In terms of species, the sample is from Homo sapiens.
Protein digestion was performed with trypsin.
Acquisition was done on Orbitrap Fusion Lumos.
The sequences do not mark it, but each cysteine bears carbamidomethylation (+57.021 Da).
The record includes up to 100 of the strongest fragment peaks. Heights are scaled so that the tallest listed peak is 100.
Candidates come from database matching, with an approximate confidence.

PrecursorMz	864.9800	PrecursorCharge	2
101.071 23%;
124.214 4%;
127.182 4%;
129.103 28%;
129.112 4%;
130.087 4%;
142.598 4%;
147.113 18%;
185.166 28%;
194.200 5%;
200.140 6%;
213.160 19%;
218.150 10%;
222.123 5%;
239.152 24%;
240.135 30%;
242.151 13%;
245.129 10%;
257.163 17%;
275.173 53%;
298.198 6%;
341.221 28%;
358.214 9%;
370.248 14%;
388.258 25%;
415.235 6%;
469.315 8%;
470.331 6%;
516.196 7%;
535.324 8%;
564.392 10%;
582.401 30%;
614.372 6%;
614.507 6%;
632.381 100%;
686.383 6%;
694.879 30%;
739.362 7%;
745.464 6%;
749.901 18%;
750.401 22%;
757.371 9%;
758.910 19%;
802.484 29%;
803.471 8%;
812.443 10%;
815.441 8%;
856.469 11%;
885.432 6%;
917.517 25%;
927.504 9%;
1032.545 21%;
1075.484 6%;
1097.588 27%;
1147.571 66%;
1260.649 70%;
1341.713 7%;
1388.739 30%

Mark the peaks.
147.113: y1 | 218.150: y2 | 275.173: y3 | 388.258: y4 | 535.324: y5 | 632.381: y6 | 745.464: y7 | 802.484: y8 | 917.517: y9 | 1032.545: y10 | 1147.571: y11 | 1260.649: y12 | 1388.739: y13 | 694.879: y13^2 | 758.910: y14^2 | 815.441: y15^2 | 213.160: b2 | 341.221: b3 | 469.315: b4 | 582.401: b5 | 812.443: b7 | 1097.588: b10 | 1341.713: b12 | 129.103: y1-H2O | 130.087: y1-NH3 | 200.140: y2-H2O | 257.163: y3-H2O | 370.248: y4-H2O | 749.901: y14-H2O^2 | 750.401: y14-NH3^2 | 564.392: b5-H2O | 185.166: a2 | 856.469: parent-NH3^2 | 242.151: int LQ | 245.129: int PF | 358.214: int LPF | 415.235: int GLPF | 101.071: immonium Q

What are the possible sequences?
{"VLQKLDDDGLPFIGAK": 0.99}

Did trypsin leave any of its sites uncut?
Yes: after K4 (1 in all).